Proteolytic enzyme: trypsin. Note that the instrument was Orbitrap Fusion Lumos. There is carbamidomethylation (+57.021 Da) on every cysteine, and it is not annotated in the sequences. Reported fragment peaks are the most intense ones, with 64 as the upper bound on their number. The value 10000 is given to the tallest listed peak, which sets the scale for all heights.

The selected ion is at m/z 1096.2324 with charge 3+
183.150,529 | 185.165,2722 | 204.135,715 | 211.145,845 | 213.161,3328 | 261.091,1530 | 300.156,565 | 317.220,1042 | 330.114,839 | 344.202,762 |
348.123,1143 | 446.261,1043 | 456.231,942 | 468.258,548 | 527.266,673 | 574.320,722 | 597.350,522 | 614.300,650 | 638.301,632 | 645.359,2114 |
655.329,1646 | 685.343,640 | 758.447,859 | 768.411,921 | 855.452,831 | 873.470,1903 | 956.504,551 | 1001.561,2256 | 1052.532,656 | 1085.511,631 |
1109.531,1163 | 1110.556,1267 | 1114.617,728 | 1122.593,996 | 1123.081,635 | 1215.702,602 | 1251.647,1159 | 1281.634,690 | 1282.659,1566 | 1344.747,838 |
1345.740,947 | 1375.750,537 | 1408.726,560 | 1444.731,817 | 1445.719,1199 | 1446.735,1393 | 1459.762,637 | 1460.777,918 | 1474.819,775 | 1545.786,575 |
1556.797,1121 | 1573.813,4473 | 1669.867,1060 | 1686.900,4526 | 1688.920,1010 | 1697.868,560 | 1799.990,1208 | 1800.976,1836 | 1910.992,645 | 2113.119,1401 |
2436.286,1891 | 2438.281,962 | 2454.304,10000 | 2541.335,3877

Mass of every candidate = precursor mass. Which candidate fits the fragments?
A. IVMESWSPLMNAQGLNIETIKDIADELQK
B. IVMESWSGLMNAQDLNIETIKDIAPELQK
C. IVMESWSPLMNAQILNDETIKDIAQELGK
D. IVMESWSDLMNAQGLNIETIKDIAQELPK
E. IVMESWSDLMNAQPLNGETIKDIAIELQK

The peptide is IVMESWSPLMNAQILNDETIKDIAQELGK (C).

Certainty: very high, 99%
Assigned peaks: y2 at 204.135, y3 at 317.220, y4 at 446.261, y5 at 574.320, y6 at 645.359, y7 at 758.447, y8 at 873.470, y9 at 1001.561, y11 at 1215.702, y12 at 1344.747, y13 at 1459.762, y14 at 1573.813, y15 at 1686.900, y16 at 1799.990, y19 at 2113.119, y20++ at 1122.593, y22 at 2454.304, y23 at 2541.335, b2 at 213.161, b3 at 344.202, y8-H2O at 855.452, y14-NH3 at 1556.797, y15-NH3 at 1669.867, y22-H2O at 2436.286, a2 at 185.165, int(PL-CO) at 183.150, int(PL) at 211.145, int(ME) at 261.091, int(DIA) at 300.156, int(MES-H2O) at 330.114, int(MES) at 348.123, int(PLMN) at 456.231, int(PLMNA) at 527.266, int(PLMNAQ) at 655.329, y12 13C at 1345.740, y13 13C at 1460.777